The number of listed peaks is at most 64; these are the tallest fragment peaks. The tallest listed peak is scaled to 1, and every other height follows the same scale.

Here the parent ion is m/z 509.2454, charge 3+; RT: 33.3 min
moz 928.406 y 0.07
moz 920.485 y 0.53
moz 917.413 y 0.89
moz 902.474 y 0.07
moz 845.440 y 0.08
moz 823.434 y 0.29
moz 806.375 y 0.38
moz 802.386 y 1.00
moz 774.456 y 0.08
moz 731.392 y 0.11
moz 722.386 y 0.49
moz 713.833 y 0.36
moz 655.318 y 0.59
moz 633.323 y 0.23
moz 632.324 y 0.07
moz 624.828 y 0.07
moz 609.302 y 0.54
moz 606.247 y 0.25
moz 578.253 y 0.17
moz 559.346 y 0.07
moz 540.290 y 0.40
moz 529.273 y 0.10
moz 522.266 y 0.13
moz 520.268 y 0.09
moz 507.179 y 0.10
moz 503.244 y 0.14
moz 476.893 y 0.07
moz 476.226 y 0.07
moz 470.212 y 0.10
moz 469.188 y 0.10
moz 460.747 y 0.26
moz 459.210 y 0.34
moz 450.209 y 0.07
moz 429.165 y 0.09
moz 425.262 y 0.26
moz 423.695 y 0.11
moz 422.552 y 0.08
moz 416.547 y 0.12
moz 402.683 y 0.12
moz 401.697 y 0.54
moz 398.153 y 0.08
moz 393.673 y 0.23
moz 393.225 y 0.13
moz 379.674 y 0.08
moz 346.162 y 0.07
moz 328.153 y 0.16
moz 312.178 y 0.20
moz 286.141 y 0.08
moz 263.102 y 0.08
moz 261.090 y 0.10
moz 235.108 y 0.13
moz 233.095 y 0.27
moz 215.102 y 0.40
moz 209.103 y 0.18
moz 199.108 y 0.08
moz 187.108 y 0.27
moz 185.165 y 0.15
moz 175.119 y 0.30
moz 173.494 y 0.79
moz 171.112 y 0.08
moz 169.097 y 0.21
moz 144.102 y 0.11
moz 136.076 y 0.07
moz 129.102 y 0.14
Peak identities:
- internal-PT-CO, 171.11
- y1, 175.12
- internal-PT, 199.11
- internal-HA, 209.10
- a2, 233.10
- b2, 261.09
- internal-HAH, 346.16
- y3, 393.23
- b7-H2O²⁺, 393.67
- b3, 398.15
- b7²⁺, 402.68
- y11³⁺, 422.55
- b8-H2O²⁺, 450.21
- y8²⁺, 460.75
- b4, 469.19
- y12³⁺, 476.23
- precursor-H2O³⁺, 503.24
- internal-C(cm)HAH, 507.18
- y9-H2O²⁺, 520.27
- y4, 522.27
- y9²⁺, 529.27
- a5, 578.25
- b5, 606.25
- y5, 609.30
- y11²⁺, 633.32
- y12²⁺, 713.83
- y6, 722.39
- y7, 823.43
- y8-H2O, 902.47
- y8, 920.49
Top candidate: VC(cm)HAHPTLSEAFR [high, 99%]
Chemical formula: C66H100N20O20S
Precursor mass error: +0.0 ppm
Matched intensity: 41%
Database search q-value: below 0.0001

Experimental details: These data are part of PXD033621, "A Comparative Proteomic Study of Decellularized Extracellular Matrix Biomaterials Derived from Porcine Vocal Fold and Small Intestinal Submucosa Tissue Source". The sample is from Sus scrofa. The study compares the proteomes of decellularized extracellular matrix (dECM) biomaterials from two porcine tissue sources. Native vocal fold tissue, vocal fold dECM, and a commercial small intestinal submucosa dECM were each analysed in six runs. Experimental condition: material: vocal fold; treatment: native (not decellularized). Digested with trypsin. The mass spectrometer was Orbitrap Fusion.